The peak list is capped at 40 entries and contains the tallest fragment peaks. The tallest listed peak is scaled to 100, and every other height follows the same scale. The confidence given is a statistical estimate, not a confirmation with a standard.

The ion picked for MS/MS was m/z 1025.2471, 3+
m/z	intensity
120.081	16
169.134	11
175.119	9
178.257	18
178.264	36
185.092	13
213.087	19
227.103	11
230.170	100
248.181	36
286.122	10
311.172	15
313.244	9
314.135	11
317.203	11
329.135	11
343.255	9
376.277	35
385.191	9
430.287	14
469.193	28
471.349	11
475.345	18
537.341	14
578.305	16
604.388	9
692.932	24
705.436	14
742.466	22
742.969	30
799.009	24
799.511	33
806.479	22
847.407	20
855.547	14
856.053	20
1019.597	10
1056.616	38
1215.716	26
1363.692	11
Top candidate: [TMT6plex]-VETGVLK[Succinyl]PGMVVTFAPVNVTTEVK[TMT6plex]
Estimated confidence: tentative
Neutral mass: 3072.719 Da
Ions assigned:
y1	376.277
y2	475.345
y3	604.388
y4	705.436
y5	806.479
y7	1019.597
y9	1215.716
b7	1056.616
a2	430.287
internal PGM	286.122
internal PVN	311.172
internal PGMV	385.191
imm F	120.081
tag ion	230.170

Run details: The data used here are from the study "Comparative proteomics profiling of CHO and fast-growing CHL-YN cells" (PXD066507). The sample was prepared from Cricetulus griseus. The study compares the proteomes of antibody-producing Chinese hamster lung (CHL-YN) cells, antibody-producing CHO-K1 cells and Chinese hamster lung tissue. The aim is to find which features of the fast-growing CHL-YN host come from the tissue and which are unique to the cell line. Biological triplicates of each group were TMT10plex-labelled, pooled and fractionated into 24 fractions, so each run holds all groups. Sample details: tmt channels: CHO-K1-IgG cells, CHL-YN-IgG cells, lung tissue (triplicates); fraction: 24. Peptides were produced with trypsin as the protease. Acquired on Orbitrap Fusion Lumos with HCD.